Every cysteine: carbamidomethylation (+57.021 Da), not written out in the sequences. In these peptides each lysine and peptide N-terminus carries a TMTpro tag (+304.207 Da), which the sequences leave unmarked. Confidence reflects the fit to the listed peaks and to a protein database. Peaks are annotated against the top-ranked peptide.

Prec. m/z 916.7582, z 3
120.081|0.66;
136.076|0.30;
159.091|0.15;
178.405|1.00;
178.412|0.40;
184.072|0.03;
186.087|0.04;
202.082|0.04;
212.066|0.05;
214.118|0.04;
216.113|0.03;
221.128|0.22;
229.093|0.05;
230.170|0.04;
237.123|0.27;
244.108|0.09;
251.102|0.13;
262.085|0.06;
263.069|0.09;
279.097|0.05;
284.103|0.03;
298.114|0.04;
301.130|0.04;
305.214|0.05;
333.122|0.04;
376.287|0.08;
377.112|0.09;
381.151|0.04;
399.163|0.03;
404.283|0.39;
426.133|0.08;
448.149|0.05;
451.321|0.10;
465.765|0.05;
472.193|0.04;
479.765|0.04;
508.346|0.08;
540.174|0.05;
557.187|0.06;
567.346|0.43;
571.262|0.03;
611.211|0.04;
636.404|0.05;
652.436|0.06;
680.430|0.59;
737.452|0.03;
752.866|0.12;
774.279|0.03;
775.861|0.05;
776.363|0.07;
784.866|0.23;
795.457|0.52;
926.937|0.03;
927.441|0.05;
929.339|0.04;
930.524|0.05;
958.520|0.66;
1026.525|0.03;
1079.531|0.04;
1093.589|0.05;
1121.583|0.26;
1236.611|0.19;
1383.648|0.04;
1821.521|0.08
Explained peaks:
- 237.123: y2 +FA
- 404.283: b1 +V
- 567.346: b2 +Y
- 680.430: b3 +I
- 795.457: b4 +N[+0.9840]
- 958.520: b5 +Y
- 1121.583: b6 +Y
- 1236.611: b7 +D
- 1383.648: b8 +M[+15.9949]
- 376.287: a1
- 652.436: a3
- 930.524: a5
- 1093.589: a6
- 184.072: NS-H2O internal
- 186.087: NA internal
- 202.082: NS internal
- 214.118: NV internal
- 216.113: GW-CO internal
- 229.093: NN internal
- 244.108: GW internal
- 251.102: N[+0.9840]Y-CO internal
- 262.085: M[+15.9949]N internal
- 263.069: DM[+15.9949] internal
- 279.097: N[+0.9840]Y internal
- 301.130: WN internal
- 333.122: M[+15.9949]NA internal
- 377.112: DM[+15.9949]N internal
- 426.133: YDM[+15.9949] internal
- 448.149: DM[+15.9949]NA internal
- 472.193: GWNN internal
- 540.174: YDM[+15.9949]N internal
- 557.187: N[+0.9840]YYD internal
- 120.081: imm F
- 136.076: imm Y
- 159.091: imm W
- 305.214: tag ion
Ranked matches:
1) VYIN[+0.9840]YYDM[+15.9949]NAANVGWNNSTFA (prob. 90%)
Modified residues: deamidation on N4 and oxidation on M8
Error: +1.1 ppm
Backbone bonds with an ion: 9 of 20

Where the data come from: In terms of species, the sample is from Homo sapiens. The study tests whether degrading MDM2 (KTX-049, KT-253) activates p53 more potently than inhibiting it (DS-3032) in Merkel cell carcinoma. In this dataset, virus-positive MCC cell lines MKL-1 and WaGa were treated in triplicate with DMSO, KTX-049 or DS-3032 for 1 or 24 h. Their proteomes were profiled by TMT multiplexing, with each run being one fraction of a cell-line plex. Enzyme: trypsin. The peptide ions were fragmented by HCD; the mass spectrometer was Orbitrap Fusion Lumos.